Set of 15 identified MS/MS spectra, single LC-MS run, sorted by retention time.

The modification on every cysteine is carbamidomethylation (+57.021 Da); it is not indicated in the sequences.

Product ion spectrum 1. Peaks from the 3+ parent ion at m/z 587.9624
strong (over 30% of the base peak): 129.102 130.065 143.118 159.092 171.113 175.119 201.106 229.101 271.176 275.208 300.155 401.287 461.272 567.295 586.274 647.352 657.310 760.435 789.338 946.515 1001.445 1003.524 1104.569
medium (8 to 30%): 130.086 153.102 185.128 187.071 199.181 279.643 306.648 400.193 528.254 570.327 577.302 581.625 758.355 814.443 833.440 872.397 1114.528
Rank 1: RENWATGGELWADKK as its M+1 isotope (0.99)
Chemical formula: C78H117N23O24
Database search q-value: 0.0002
Order taken from the database: R1-N3, A12-D13
Ions assigned:
m/z 129.10: y1-H2O
m/z 130.09: y1-NH3
m/z 159.09: imm. W
m/z 187.07: internal-GE
m/z 275.21: y2
m/z 300.16: internal-GEL
m/z 400.19: b3
m/z 461.27: y4
m/z 581.63: parent-H2O+++
m/z 586.27: b4
m/z 647.35: y5
m/z 657.31: b5
m/z 758.36: b6
m/z 760.44: y6
m/z 872.40: b8
m/z 1001.45: b9
m/z 1003.52: y9
m/z 1104.57: y10
m/z 1114.53: b10

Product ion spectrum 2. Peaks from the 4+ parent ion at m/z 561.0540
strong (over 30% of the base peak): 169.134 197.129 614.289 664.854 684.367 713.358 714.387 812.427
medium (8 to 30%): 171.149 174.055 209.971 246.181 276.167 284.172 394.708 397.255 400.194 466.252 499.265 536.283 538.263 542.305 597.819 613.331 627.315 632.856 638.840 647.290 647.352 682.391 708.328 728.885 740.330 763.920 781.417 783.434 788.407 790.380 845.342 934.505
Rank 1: VPVICNLKPSGQYVATDLHK as its M+2 isotope (0.90)
Chemical formula: C100H163N27O29S
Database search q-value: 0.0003
Order taken from the database: V1-P2, V3-Q12, T16-D17, H19-K20
Ions assigned:
m/z 169.13: a2
m/z 197.13: b2
m/z 284.17: y2
m/z 397.26: y3
m/z 613.33: y5
m/z 638.84: b12-NH3++
m/z 647.35: b12++
m/z 684.37: y6
m/z 728.89: b13++
m/z 783.43: y7
Probably co-isolated: RDQVDVVVGTVHSGVQM(ox)GIVK/4 at m/z 560.55, with y2 246.18, b3 400.19, b4 499.27, b5 614.29, b6 713.36, b7 812.43, y9 934.51

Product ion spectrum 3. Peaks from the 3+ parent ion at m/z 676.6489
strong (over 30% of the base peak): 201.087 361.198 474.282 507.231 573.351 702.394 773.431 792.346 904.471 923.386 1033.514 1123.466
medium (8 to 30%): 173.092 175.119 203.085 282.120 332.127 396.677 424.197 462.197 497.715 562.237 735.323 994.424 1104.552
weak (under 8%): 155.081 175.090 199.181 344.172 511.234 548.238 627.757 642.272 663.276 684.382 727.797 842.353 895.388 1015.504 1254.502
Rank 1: SGHPGAPMGMAEMAEVLWR as its M+1 isotope (0.99)
Chemical formula: C87H135N25O25S3
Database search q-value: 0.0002
Order taken from the database: S1-H3, P4-A6, P7-M8
Ions assigned:
m/z 155.08: internal-PG
m/z 173.09: internal-AE-CO
m/z 175.09: internal-MA-CO
m/z 175.12: y1
m/z 201.09: internal-AE
m/z 203.09: internal-MA
m/z 282.12: b3
m/z 332.13: internal-MAE
m/z 344.17: y2-NH3
m/z 361.20: y2
m/z 396.68: b9++
m/z 462.20: b10++
m/z 474.28: y3
m/z 497.72: b11++
m/z 507.23: b6
m/z 511.23: internal-PGAPMG
m/z 562.24: b12++
m/z 573.35: y4
m/z 627.76: b13++
m/z 663.28: b14++
m/z 684.38: y5-H2O
m/z 702.39: y5
m/z 727.80: b15++
m/z 735.32: b8
m/z 773.43: y6
m/z 792.35: b9
m/z 895.39: a10
m/z 904.47: y7
m/z 923.39: b10
m/z 994.42: b11
m/z 1015.50: y8-H2O
m/z 1033.51: y8
m/z 1104.55: y9
m/z 1123.47: b12
m/z 1254.50: b13

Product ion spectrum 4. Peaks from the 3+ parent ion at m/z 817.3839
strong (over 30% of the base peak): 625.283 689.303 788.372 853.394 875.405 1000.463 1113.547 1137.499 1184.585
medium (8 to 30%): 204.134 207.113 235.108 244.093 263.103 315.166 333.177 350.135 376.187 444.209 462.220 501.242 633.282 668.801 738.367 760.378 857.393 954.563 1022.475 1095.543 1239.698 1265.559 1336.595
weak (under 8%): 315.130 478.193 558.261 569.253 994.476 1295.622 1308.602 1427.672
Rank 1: SREQGMVSFDQALFDLYEEGK as its M+1 isotope (0.99)
Chemical formula: C107H161N27O37S
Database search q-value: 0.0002
Order taken from the database: S1-Q4, G20-K21
Ions assigned:
m/z 204.13: y2
m/z 207.11: internal-SF-CO
m/z 235.11: internal-SF
m/z 244.09: internal-DQ
m/z 263.10: internal-FD
m/z 315.13: internal-EQG
m/z 315.17: y3-H2O
m/z 333.18: y3
m/z 350.14: internal-SFD
m/z 376.19: internal-LFD
m/z 444.21: y4-H2O
m/z 462.22: y4
m/z 478.19: internal-SFDQ
m/z 501.24: b4
m/z 558.26: b5
m/z 569.25: b10++
m/z 625.28: y5
m/z 633.28: b11++
m/z 668.80: b12++
m/z 689.30: b6
m/z 738.37: y6
m/z 760.38: a7
m/z 788.37: b7
m/z 853.39: y7
m/z 857.39: b8-H2O
m/z 875.41: b8
m/z 994.48: a9
m/z 1000.46: y8
m/z 1022.48: b9
m/z 1095.54: y9-H2O
m/z 1113.55: y9
m/z 1137.50: b10
m/z 1184.59: y10
m/z 1265.56: b11
m/z 1295.62: y11-NH3
m/z 1308.60: a12
m/z 1336.60: b12
m/z 1427.67: y12

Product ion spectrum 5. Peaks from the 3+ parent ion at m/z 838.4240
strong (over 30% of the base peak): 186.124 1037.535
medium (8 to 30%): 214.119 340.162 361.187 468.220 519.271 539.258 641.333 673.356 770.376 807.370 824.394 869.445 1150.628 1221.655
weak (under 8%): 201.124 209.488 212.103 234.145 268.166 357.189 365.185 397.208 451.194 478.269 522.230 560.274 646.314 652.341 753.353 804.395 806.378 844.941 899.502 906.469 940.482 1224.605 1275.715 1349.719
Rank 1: NVFYTGAAPNQQAIPAVEYLMSK as its M+1 isotope (0.99)
Chemical formula: C114H174N28O34S
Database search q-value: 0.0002
Order taken from the database: N1-V2, Y4-A7, P9-Q11, S22-K23
Ions assigned:
m/z 186.12: a2
m/z 212.10: internal-PN
m/z 214.12: b2
m/z 234.15: y2
m/z 268.17: internal-PAV
m/z 340.16: internal-PNQ
m/z 361.19: b3
m/z 365.19: y3
m/z 397.21: internal-PAVE
m/z 468.22: internal-PNQQ
m/z 478.27: y4
m/z 519.27: y9++
m/z 539.26: internal-PNQQA
m/z 560.27: internal-PAVEY
m/z 641.33: y5
m/z 652.34: internal-PNQQAI
m/z 673.36: internal-PAVEYL
m/z 753.35: b7
m/z 770.38: y6
m/z 806.38: b8-H2O
m/z 807.37: b8-NH3
m/z 824.39: b8
m/z 844.94: y15++
m/z 869.45: y7
m/z 940.48: y8
m/z 1037.54: y9
m/z 1150.63: y10
m/z 1221.66: y11
m/z 1349.72: y12

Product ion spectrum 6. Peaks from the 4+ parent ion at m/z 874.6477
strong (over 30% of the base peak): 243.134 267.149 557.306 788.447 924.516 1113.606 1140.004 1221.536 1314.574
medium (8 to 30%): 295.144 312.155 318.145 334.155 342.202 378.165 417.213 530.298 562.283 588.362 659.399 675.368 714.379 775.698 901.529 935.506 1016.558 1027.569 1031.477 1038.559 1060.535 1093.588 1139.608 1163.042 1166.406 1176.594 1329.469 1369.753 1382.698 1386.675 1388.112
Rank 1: IEVTEFFWYGCPHCYDFEPDLEAWVRK as its M+2 isotope (0.99)
Chemical formula: C164H221N37O45S2
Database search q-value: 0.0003
Order taken from the database: I1-E2, T4-F6, G10-C11, P12-E18, W24-K27
Ions assigned:
m/z 243.13: b2
m/z 267.15: internal-FF-CO
m/z 295.14: internal-FF
m/z 334.16: internal-FW
m/z 342.20: b3
m/z 378.17: internal-TEF
m/z 557.31: y9++
m/z 588.36: y4
m/z 659.40: y5
m/z 788.45: y6
m/z 901.53: y7
m/z 1016.56: y8
m/z 1031.48: y16++
m/z 1113.61: y9
m/z 1140.00: y18++
m/z 1221.54: y19++
m/z 1314.57: y20++
m/z 1388.11: y21++

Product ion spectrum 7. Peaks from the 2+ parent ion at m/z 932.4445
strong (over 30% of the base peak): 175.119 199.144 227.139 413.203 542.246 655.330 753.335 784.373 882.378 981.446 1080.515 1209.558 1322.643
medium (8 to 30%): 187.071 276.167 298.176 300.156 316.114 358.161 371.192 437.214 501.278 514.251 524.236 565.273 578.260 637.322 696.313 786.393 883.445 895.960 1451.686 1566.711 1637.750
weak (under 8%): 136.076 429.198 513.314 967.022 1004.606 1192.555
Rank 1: (+26)-SLADELEVVEGMQFDR (0.85)
Error: +1.3 ppm
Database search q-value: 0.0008
Order taken from the database: S1-L2, F14-D15
Ions assigned:
m/z 175.12: y1
m/z 187.07: internal-AD
m/z 199.14: a2
m/z 227.14: b2
m/z 298.18: b3
m/z 300.16: internal-LAD
m/z 316.11: internal-ADE
m/z 358.16: internal-DEL
m/z 413.20: b4
m/z 429.20: internal-LADE
m/z 437.21: y3
m/z 514.25: a5
m/z 524.24: b5-H2O
m/z 542.25: b5
m/z 565.27: y4
m/z 637.32: b6-H2O
m/z 655.33: b6
m/z 696.31: y5
m/z 753.34: y6
m/z 784.37: b7
m/z 882.38: y7
m/z 883.45: b8
m/z 981.45: y8
m/z 1080.52: y9
m/z 1209.56: y10
m/z 1322.64: y11
m/z 1451.69: y12
m/z 1566.71: y13
m/z 1637.75: y14

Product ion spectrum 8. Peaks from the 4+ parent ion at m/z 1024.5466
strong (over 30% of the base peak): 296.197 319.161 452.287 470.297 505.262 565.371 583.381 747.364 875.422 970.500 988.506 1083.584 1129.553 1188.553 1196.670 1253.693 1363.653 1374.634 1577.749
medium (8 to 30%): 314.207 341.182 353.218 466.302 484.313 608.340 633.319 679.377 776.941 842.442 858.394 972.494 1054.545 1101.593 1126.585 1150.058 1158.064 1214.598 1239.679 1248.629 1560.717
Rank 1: ITVLGVPDKPGIAYQILGPVADANIDVDM(ox)IIQNQSVDGK as its M+2 isotope (0.90)
Chemical formula: C181H298N46O59S
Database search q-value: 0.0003
Order taken from the database: I1-V3, L4-G5, P7-Q15, P19-I25, D26-V27, S35-V36, D37-K39
Ions assigned:
m/z 296.20: b3-H2O
m/z 314.21: b3
m/z 319.16: y3
m/z 341.18: internal-PDK
m/z 466.30: b5-H2O
m/z 484.31: b5
m/z 505.26: y5
m/z 565.37: b6-H2O
m/z 583.38: b6
m/z 608.34: internal-PDKPGI
m/z 633.32: y6
m/z 747.36: y7
m/z 776.94: b15++
m/z 858.39: y8-NH3
m/z 875.42: y8
m/z 970.50: y9-H2O
m/z 988.51: y9
m/z 1083.58: y10-H2O
m/z 1101.59: y10
m/z 1129.55: y21++
m/z 1158.06: y22++
m/z 1214.60: y23++
m/z 1248.63: y11
m/z 1363.65: y12
m/z 1560.72: y14-NH3
m/z 1577.75: y14

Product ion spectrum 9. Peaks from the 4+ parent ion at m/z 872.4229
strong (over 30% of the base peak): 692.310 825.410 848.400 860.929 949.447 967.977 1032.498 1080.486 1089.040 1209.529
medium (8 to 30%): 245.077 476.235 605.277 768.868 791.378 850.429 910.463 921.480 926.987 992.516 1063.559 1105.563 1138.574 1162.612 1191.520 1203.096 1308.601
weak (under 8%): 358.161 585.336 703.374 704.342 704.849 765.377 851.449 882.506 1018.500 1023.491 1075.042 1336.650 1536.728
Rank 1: LAEGDIHTRDDLAELAVDELVEMTGVSEEEAK as its M+2 isotope (0.99)
Chemical formula: C146H238N38O58S
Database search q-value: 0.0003
Order taken from the database: L1-L12, E29-K32
Ions assigned:
m/z 245.08: internal-DE
m/z 358.16: internal-DEL
m/z 476.24: y4
m/z 605.28: y5
m/z 692.31: y6
m/z 704.34: b13++
m/z 704.85: b13++ isotope
m/z 768.87: b14++
m/z 791.38: y7
m/z 825.41: b15++
m/z 848.40: y8
m/z 860.93: b16++
m/z 910.46: b17++
m/z 949.45: y9
m/z 967.98: b18++
m/z 1023.49: b19-H2O++
m/z 1032.50: b19++
m/z 1080.49: y10
m/z 1089.04: b20++
m/z 1138.57: b21++
m/z 1191.52: y11-H2O
m/z 1203.10: b22++
m/z 1209.53: y11
m/z 1308.60: y12
m/z 1336.65: b12
m/z 1536.73: b14

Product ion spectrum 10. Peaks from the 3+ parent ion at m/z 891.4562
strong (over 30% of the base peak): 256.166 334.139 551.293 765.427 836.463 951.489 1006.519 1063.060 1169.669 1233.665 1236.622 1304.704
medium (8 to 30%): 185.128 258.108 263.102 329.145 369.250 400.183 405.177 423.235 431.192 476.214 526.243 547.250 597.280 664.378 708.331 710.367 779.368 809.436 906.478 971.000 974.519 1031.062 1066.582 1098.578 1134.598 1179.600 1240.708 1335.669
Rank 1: AAFDAALAEAIDAHAPDLVVLAGFM(ox)R as its M+1 isotope (0.90)
Chemical formula: C120H187N31O36S
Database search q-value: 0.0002
Order taken from the database: A1-D4, A10-H14, P16-V19, G23-R26
Ions assigned:
m/z 256.17: internal-AAL
m/z 258.11: internal-DAA
m/z 334.14: internal-AFD
m/z 405.18: b4
m/z 476.21: b5
m/z 526.24: y4
m/z 547.25: b6
m/z 597.28: y5
m/z 710.37: y6
m/z 809.44: y7
m/z 906.48: y17++
m/z 971.00: y18++
m/z 974.52: y19-CH4SO++
m/z 1006.52: y19++
m/z 1031.06: y20-CH4SO++
m/z 1063.06: y20++
m/z 1066.58: y21-CH4SO++
m/z 1098.58: y21++
m/z 1169.67: y11-CH4SO
m/z 1233.67: y11
m/z 1240.71: y12-CH4SO
m/z 1304.70: y12

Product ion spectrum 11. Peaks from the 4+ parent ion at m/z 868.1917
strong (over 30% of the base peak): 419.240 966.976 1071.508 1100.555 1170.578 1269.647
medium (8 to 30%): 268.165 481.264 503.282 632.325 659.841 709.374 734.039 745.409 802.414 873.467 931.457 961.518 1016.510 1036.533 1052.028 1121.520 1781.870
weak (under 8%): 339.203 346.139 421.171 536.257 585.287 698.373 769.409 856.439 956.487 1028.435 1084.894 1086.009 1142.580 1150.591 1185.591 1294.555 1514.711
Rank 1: DTFGILTHADVVPAVAEEWVLEDGTRLDPFR as its M+1 isotope (0.99)
Chemical formula: C157H238N40O49
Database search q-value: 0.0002
Order taken from the database: D1-T2, F3-G4, I5-A9, L21-D23, G24-D28, P29-R31
Ions assigned:
m/z 268.17: internal-VPA
m/z 339.20: internal-PAVA
m/z 346.14: b3-H2O
m/z 419.24: y3
m/z 421.17: b4
m/z 481.26: y8++
m/z 536.26: b10++
m/z 659.84: y11++
m/z 709.37: y12++
m/z 734.04: y19+++
m/z 802.41: y13++
m/z 931.46: y15++
m/z 956.49: b9
m/z 961.52: y8
m/z 966.98: y16++
m/z 1016.51: y17++
m/z 1052.03: y18++
m/z 1071.51: b10
m/z 1084.89: y29+++
m/z 1100.56: y19++
m/z 1142.58: a11
m/z 1170.58: b11
m/z 1269.65: b12

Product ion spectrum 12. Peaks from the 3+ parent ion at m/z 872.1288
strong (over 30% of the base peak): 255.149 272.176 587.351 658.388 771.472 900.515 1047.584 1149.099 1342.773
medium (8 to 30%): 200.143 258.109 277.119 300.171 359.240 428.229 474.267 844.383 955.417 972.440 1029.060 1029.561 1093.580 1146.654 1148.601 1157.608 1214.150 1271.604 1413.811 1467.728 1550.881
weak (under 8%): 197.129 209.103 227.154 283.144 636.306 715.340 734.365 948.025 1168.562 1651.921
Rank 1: WLQEYELTHAPVVFELALDALR as its M+1 isotope (0.99)
Chemical formula: C123H185N29O34
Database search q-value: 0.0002
Order taken from the database: Y5-L7, P11-V12, A20-R22
Ions assigned:
m/z 197.13: internal-PV
m/z 209.10: internal-HA
m/z 258.11: internal-QE
m/z 272.18: a2
m/z 277.12: internal-FE
m/z 300.17: b2
m/z 359.24: y3
m/z 428.23: b3
m/z 474.27: y4
m/z 587.35: y5
m/z 636.31: b10++
m/z 658.39: y6
m/z 734.37: b12++
m/z 771.47: y7
m/z 900.52: y8
m/z 1029.06: y18++
m/z 1029.56: y18++ isotope
m/z 1047.58: y9
m/z 1093.58: y19++
m/z 1146.65: y10
m/z 1148.60: y20-H2O++
m/z 1149.10: y20-NH3++
m/z 1157.61: y20++
m/z 1214.15: y21++
m/z 1271.60: b10
m/z 1342.77: y12
m/z 1413.81: y13
m/z 1467.73: b12
m/z 1550.88: y14
m/z 1651.92: y15

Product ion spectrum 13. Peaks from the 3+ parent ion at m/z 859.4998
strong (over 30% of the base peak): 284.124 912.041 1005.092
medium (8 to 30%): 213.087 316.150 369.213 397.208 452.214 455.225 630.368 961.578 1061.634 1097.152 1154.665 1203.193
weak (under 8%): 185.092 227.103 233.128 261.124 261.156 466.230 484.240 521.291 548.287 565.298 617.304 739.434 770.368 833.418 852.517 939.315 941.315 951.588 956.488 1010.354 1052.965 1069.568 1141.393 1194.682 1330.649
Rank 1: AVPDALSVPLLVQTLSIIDADLRR as its M+1 isotope (0.90)
Chemical formula: C115H199N31O35
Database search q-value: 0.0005
Order taken from the database: A1-V2, P9-D19, A20-R24
Ions assigned:
m/z 185.09: internal-PD-CO
m/z 213.09: internal-PD
m/z 284.12: internal-PDA
m/z 397.21: internal-PDAL
m/z 484.24: internal-PDALS
m/z 521.29: y9-NH3++
m/z 630.37: y5
m/z 912.04: y16++
m/z 961.58: y17++
m/z 1005.09: y18++
m/z 1061.63: y19++
m/z 1097.15: y20++
m/z 1154.67: y21++
m/z 1194.68: y22-NH3++
m/z 1203.19: y22++

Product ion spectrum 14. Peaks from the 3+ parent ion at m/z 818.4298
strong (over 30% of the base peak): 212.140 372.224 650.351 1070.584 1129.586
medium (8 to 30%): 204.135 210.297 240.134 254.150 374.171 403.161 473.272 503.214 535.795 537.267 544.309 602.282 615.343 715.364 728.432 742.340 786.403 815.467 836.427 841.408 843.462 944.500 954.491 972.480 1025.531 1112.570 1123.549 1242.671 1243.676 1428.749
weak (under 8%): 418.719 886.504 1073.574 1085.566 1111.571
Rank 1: (+26)-NVPFEEVLAWIGQTDLAATPAGK (0.85)
Error: +1.5 ppm
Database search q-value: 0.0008
Order taken from the database: N1-V2, P3-E6, G12-Q13, P20-A21, G22-K23
Ions assigned:
m/z 204.14: y2
m/z 212.14: a2
m/z 240.13: b2
m/z 372.22: y4
m/z 374.17: internal-PFE
m/z 473.27: y5
m/z 503.21: internal-PFEE
m/z 544.31: y6
m/z 602.28: internal-PFEEV
m/z 615.34: y7
m/z 715.36: internal-PFEEVL
m/z 728.43: y8
m/z 742.34: b6
m/z 841.41: b7
m/z 843.46: y9
m/z 944.50: y10
m/z 954.49: b8
m/z 1025.53: b9
m/z 1111.57: y12-H2O
m/z 1112.57: y12-H2O isotope
m/z 1129.59: y12
m/z 1242.67: y13
m/z 1243.68: y13 isotope
m/z 1428.75: y14

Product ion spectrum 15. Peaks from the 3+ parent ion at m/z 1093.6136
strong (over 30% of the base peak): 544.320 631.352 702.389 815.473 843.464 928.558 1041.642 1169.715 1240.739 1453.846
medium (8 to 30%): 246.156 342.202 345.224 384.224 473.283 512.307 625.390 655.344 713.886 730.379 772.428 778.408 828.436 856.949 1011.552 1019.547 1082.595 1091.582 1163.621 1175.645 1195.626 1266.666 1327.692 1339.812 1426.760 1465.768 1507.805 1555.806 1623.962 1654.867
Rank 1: LLDLGLM(ox)APAASSAVEVGLNVAQLLLASAQVAR as its M+1 isotope (0.99)
Chemical formula: C144H249N39O45S
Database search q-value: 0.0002
Order taken from the database: L1-D3, L4-G5, P9-A10, S12-A14, G18-L19, A22-Q23, A32-R33
Ions assigned:
m/z 246.16: y2
m/z 342.20: b3
m/z 345.22: y3
m/z 384.22: internal-VGLN
m/z 473.28: y4
m/z 512.31: b5
m/z 544.32: y5
m/z 625.39: b6
m/z 631.35: y6
m/z 702.39: y7
m/z 772.43: b7
m/z 815.47: y8
m/z 843.46: b8
m/z 928.56: y9
m/z 1011.55: b10
m/z 1041.64: y10
m/z 1082.60: b11
m/z 1240.74: y12
m/z 1327.69: b14
m/z 1339.81: y13
m/z 1426.76: b15
m/z 1453.85: y14
m/z 1555.81: b16
m/z 1623.96: y16
m/z 1654.87: b17

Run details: Source species: Cupriavidus necator H16. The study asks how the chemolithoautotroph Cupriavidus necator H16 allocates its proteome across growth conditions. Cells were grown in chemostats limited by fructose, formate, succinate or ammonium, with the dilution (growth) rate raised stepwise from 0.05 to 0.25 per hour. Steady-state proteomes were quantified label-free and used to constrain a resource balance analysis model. Bead-beating lysis in urea/TEAB, DTT reduction, chloroacetamide alkylation, Lys-C and trypsin digestion, SPE cleanup; nanoLC C18 (50 cm) 90 min gradient on Q Exactive HF, data-dependent top-8 acquisition, label-free. Sample conditions: strain: H16 (DSM 428); genome: GCA_000009285.2; material: whole cells; setting: chemostat steady state; medium: minimal medium, ammonium limitation (fructose carbon source); dilution rate: 0.25 per hour. Proteins were cut into peptides with trypsin. The peptide ions were fragmented by HCD; the mass spectrometer was Q Exactive HF.